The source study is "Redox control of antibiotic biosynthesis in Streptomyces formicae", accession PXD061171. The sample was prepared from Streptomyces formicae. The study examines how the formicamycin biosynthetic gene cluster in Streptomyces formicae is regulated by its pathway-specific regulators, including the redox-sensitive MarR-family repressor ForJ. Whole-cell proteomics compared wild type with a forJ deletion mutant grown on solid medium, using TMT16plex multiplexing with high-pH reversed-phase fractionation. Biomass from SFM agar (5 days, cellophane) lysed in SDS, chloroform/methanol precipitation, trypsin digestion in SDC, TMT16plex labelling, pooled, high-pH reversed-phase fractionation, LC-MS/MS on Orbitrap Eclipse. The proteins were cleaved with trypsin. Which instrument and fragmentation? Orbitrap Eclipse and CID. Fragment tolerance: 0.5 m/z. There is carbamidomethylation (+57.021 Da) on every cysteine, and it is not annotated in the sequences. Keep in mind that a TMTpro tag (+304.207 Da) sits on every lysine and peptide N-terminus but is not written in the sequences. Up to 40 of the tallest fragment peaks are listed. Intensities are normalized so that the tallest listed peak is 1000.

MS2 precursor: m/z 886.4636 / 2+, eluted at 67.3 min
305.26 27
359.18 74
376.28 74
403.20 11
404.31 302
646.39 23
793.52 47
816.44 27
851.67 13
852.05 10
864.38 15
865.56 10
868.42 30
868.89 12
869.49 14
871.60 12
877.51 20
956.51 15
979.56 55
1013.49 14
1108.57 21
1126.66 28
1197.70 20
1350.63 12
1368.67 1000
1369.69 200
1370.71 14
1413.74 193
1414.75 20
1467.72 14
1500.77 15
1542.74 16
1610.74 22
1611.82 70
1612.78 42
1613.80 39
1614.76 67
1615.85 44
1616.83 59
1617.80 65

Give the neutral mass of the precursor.
The calculation (m/z − 1.00728) × 2 returns 1770.913 Da.

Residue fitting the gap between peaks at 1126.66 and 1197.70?
Spacing 71.04 -> alanine (A), residue mass 71.04.

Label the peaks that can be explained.
359.18 y3, 376.28 a1, 404.31 b1, 793.52 b4, 816.44 y8, 877.51 parent-H2O^2+, 956.51 b5, 979.56 y9, 1126.66 b7, 1197.70 b8, 1350.63 y12-H2O, 1368.67 y12, 1369.69 y12 isotope, 1413.74 b10, 1414.75 b10 isotope, 1500.77 b11

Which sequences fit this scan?
VPYEYGIATDSPR
How sure: 99%